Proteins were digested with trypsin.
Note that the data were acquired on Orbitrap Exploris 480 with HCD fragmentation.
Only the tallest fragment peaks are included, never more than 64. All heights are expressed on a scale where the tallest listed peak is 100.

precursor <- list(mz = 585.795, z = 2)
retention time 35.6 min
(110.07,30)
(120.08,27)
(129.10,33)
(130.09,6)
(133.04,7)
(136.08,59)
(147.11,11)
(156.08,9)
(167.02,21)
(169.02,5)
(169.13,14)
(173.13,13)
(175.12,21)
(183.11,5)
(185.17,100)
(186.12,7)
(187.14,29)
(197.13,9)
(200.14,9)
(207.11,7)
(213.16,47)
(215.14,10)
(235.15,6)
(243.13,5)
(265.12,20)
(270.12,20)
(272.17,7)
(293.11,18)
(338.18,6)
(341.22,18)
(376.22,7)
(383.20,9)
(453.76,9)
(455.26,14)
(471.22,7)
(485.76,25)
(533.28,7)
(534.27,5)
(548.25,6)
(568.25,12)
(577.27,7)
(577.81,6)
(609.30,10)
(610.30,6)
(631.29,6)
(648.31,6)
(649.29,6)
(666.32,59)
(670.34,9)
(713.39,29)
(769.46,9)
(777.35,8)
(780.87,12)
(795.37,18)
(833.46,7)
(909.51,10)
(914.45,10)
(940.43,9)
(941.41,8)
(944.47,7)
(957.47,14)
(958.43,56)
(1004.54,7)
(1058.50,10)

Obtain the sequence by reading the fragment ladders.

Precursor at m/z 585.795 and 2+, hence neutral mass 1169.575 Da.

y fragments, read from the C-terminus, starting with one water and one proton (19.018):
y1 156.08: +137.06 = H
y2 270.12: +114.04 = N
y3 383.20: +113.08 = L/I
y5 609.30: +226.10 = a gap that may be E + P (this step gives no order)
y6 666.32: +57.02 = G
y7 795.37: +129.05 = E
y8 958.43: +163.06 = Y
Taking the last y ion from MH+ leaves 212.15 = a gap that may be L/I + V (this step gives no order)

Here is the b series, read from the N-terminus and starting from a proton (1.007):
b2 213.16: +212.15 = a gap that may be L/I + V (this step gives no order)
b3 376.22: +163.06 = Y

Result: [gap 212.15]YEG[gap 226.10]LNH, incomplete where a mass is shown. I and L are not distinguished.

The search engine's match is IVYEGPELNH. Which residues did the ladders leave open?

IV weighs 212.152, for the gap of 212.15.
PE weighs 226.095, for the gap of 226.10.
Its calculated mass is 1169.572 Da, and the precursor gives 1169.575.

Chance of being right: 99%
What each peak is: 110.07 imm H, 136.08 imm Y, 156.08 y1, 185.17 a2, 213.16 b2, 215.14 internal EL-28, 243.13 internal EL, 265.12 internal YE-28, 270.12 y2, 293.11 internal YE, 376.22 b3, 383.20 y3, 609.30 y5, 648.31 y6-18, 649.29 y6-17, 666.32 y6, 777.35 y7-18, 795.37 y7, 941.41 y8-17, 958.43 y8